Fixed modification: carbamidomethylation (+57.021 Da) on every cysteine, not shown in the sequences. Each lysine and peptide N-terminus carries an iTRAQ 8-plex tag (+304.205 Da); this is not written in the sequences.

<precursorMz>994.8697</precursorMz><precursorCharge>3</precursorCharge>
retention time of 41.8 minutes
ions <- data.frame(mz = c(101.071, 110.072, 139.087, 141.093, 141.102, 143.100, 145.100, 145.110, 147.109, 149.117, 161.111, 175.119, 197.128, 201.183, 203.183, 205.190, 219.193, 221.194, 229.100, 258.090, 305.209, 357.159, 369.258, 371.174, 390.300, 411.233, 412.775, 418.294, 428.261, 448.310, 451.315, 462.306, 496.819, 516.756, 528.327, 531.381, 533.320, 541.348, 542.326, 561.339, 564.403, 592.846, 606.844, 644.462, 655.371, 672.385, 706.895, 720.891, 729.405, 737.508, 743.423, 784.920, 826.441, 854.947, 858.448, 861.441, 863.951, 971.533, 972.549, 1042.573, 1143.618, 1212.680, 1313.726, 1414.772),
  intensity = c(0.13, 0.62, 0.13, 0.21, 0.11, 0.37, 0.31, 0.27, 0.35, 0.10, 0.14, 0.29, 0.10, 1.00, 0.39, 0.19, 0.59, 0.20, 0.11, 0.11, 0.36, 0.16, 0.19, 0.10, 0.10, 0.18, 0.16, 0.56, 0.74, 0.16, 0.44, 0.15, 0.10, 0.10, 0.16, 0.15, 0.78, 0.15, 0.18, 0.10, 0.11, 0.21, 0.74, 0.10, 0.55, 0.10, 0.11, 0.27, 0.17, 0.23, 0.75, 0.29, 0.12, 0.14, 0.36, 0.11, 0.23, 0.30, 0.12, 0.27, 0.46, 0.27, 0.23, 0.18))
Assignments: 175.12 is y1+ +R | 428.26 is y4+ +PVG | 541.35 is y5+ +I | 672.39 is y6+ +M | 743.42 is y7+ +A | 858.45 is y8+ +D | 971.53 is y9+ +I | 1042.57 is y10+ +A | 1143.62 is y11+ +T | 1313.73 is y13+ +GI | 1414.77 is y14+ +T | 737.51 is b1+ +K | 369.26 is b1++ | 412.78 is b2++ +S | 462.31 is b3++ +V | 542.33 is b4++ +C | 1212.68 is b5+ +E | 606.84 is b5++ | 655.37 is b6++ +P | 720.89 is b7++ +M | 784.92 is b8++ +Q | 863.95 is b10++ +TG | 411.23 is y4-NH3+ | 533.32 is b4-H2O++ | 826.44 is b9-H2O++ | 854.95 is b10-H2O++ | 197.13 is internal PV | 229.10 is internal PM | 357.16 is internal PMQ | 101.07 is imm. Q | 305.21 is whole tag
Best match: KSVCEPMQTGITAIDAMIPVGR - 99%
Molecular formula: C114[13C]14H220N34[15N]2O38S3 | Calculated monoisotopic mass: 2981.5962 Da | Bonds covered: 19 of 21 | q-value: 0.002 | Species: Microcystis aeruginosa | Neutral mass: 2981.587 Da

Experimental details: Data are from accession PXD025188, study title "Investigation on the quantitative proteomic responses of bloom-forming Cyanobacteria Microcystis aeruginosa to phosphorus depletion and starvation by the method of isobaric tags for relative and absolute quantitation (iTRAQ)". Source species: Microcystis aeruginosa. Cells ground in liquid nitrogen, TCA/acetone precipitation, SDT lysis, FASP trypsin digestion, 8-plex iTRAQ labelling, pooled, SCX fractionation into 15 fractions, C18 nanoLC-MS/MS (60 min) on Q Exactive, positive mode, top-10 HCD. Proteolysis was carried out with trypsin. The instrument was Q Exactive HF, and the fragmentation method was HCD.